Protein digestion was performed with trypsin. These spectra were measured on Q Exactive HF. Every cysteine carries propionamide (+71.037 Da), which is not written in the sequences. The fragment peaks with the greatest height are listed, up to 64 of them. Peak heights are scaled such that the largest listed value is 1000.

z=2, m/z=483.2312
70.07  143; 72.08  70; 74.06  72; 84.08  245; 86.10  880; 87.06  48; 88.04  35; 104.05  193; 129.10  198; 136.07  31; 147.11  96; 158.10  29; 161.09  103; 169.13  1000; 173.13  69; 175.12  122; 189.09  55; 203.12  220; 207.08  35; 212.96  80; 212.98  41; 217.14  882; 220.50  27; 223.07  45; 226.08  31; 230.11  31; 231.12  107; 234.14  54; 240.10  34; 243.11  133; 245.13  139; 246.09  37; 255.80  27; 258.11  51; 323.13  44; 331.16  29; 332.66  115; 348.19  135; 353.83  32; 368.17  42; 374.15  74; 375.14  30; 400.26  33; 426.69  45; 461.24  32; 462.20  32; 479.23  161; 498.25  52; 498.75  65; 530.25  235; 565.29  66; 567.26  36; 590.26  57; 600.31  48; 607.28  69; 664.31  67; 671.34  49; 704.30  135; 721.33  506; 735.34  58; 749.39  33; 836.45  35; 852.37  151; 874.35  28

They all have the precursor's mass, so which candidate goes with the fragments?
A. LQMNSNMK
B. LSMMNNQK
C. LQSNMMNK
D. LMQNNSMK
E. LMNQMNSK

E - LMNQMNSK.

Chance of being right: 0.99
Ions assigned: 84.08 [immonium K-NH3], 86.10 [immonium L/I], 87.06 [immonium N], 104.05 [immonium M], 129.10 [y1-H2O], 147.11 [y1], 217.14 [a2], 231.12 [y4-H2O++], 234.14 [y2], 243.11 [NQ internal], 245.13 [b2], 246.09 [MN internal], 331.16 [y3-NH3], 348.19 [y3], 374.15 [MNQ internal], 426.69 [y7++], 462.20 [y4-NH3], 479.23 [y4], 590.26 [y5-NH3], 607.28 [y5], 704.30 [y6-NH3], 721.33 [y6], 852.37 [y7]